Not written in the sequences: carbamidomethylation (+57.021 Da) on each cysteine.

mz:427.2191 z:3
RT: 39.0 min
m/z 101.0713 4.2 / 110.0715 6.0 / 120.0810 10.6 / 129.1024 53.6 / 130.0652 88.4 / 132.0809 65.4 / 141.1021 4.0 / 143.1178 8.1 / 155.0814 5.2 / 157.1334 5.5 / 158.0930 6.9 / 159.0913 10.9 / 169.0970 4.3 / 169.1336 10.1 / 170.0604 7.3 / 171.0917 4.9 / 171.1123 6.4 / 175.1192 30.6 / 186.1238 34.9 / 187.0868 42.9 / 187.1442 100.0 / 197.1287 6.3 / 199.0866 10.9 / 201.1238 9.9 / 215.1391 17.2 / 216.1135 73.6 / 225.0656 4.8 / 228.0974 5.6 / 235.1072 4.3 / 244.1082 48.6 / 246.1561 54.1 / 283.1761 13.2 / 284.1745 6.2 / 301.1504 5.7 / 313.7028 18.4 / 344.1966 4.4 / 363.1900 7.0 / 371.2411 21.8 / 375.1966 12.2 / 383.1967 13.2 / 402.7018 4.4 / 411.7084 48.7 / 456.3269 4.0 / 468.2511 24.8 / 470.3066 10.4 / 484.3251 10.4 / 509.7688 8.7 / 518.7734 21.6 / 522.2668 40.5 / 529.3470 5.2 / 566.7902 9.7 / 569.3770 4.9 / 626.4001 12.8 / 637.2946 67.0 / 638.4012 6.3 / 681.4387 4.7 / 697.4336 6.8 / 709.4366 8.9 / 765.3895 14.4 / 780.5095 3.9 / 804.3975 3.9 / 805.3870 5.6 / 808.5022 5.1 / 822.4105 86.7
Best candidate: GWTLGKDFEAR
Assignment confidence: 99%
Modified residues: none
Error: -0.2 ppm
Share of listed intensity explained: 60%
Backbone bonds with an ion: 9 of 10
Protein match: Pyruvate dehydrogenase E1 component (aceE, Q0RFQ0)
Residues: 413-423
Precursor neutral mass: 1278.635 Da
Stretches of unproven order: G1-W2
Labelled peaks:
- int(TL-CO), 187.1442
- y_7, 822.4105
- a_2, 216.1135
- y_5, 637.2946
- y_2, 246.1561
- y_7 2+, 411.7084
- b_2, 244.1082
- y_4, 522.2668
- int(GK), 186.1238
- y_1, 175.1192
- y_8 2+, 468.2511
- y_9 2+, 518.7734
- int(TL), 215.1391
- y_6, 765.3895
- y_6 2+, 383.1967
- y_3, 375.1966
- imm(W), 159.0913
- imm(F), 120.0810
- y_9-H2O 2+, 509.7688
- int(LG-CO), 143.1178
- y_1-NH3, 158.0930
- int(LG), 171.1123
- int(TL-H2O), 197.1287
- int(GKD), 301.1504
- y_7-NH3, 805.3870
- y_7-H2O 2+, 402.7018
- y_7-H2O, 804.3975

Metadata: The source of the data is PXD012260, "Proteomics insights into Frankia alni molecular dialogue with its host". Species: Frankia alni ACN14a. Conditions of this sample: strain: ACN14a. Enzyme used for proteolysis: trypsin. For these measurements the instrument was Q Exactive.